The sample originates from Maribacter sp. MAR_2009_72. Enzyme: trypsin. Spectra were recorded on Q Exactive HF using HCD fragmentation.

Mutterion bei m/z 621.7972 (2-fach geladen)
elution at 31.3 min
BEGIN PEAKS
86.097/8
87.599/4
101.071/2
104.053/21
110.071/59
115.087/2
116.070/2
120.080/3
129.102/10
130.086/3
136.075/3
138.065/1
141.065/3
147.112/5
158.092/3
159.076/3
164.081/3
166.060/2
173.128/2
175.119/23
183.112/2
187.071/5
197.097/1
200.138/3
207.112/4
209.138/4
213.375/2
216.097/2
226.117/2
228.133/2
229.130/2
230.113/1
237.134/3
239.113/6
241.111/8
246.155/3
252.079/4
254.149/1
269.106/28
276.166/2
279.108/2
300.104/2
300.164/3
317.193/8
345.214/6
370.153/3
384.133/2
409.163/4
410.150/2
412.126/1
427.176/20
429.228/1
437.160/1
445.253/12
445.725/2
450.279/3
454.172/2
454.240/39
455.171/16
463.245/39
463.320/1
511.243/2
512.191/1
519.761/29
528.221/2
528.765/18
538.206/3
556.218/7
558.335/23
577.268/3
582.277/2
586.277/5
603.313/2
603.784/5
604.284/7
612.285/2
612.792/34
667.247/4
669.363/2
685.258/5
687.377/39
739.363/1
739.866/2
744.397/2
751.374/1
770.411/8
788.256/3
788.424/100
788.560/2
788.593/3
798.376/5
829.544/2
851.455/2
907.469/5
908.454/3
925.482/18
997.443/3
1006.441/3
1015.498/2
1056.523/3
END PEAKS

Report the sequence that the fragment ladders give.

The precursor appears at m/z 621.7972 with charge 2+; its neutral mass is 1241.580 Da.

In the y series, reading runs from the C-terminus and begins at water plus a proton (19.018):
y1 175.119: +156.101 = R
y2 246.155: +71.036 = A
y3 317.193: +71.038 = A
y4 445.253: +128.060 = Q
y5 558.335: +113.082 = L/I
y6 687.377: +129.042 = E
y7 788.424: +101.047 = T
y8 925.482: +137.058 = H
y9 1056.523: +131.041 = M
What is left from the last y ion to MH+: 186.06 = a gap (could be W, or A + D, or E + G, in either order)

b ions read from the N-terminal end; the starting point is a proton (1.007):
b 187.071: +186.064 = a gap (could be W, or A + D, or E + G, in either order)
b 455.171: +268.100 = a gap (could be H + M, in either order)
b 556.218: +101.047 = T
b 685.258: +129.040 = E
b 997.443: +312.185 = a gap consistent with R + R
End of the b ladder to MH+ - H2O: 227.13 = a gap (could be A + R, or L/I + N, or Q + V, in either order)

Combined: <186.064>MHTELQAAR. These steps give only the mass of each gap. L stands for leucine or isoleucine, which have the same mass.

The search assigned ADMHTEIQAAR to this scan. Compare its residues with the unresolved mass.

186.064: AD, 186.064 by calculation
Its calculated mass is 1241.582 Da, and the precursor gives 1241.580.

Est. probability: 0.99
What each peak is: 86.097 -> imm. L/I | 101.071 -> imm. Q | 104.053 -> imm. M | 110.071 -> imm. H | 158.092 -> y(1)-NH3 | 159.076 -> a(2) | 175.119 -> y(1) | 187.071 -> b(2) | 229.130 -> y(2)-NH3 | 239.113 -> internal HT | 241.111 -> internal MH-CO | 246.155 -> y(2) | 269.106 -> internal MH | 300.104 -> b(3)-H2O | 300.164 -> y(3)-NH3 | 317.193 -> y(3) | 370.153 -> internal MHT | 384.133 -> internal DMH | 427.176 -> a(4) | 437.160 -> b(4)-H2O | 445.253 -> y(4) | 454.240 -> y(8)-H2O^2+ | 455.171 -> b(4) | 463.245 -> y(8)^2+ | 519.761 -> y(9)-H2O^2+ | 528.221 -> a(5) | 528.765 -> y(9)^2+ | 538.206 -> b(5)-H2O | 556.218 -> b(5) | 558.335 -> y(5) | 577.268 -> y(10)-H2O^2+ | 586.277 -> y(10)^2+ | 612.792 -> precursor-H2O^2+ | 667.247 -> b(6)-H2O | 669.363 -> y(6)-H2O | 685.258 -> b(6) | 687.377 -> y(6) | 770.411 -> y(7)-H2O | 788.424 -> y(7) | 907.469 -> y(8)-H2O | 908.454 -> y(8)-NH3 | 925.482 -> y(8) | 997.443 -> b(9) | 1056.523 -> y(9)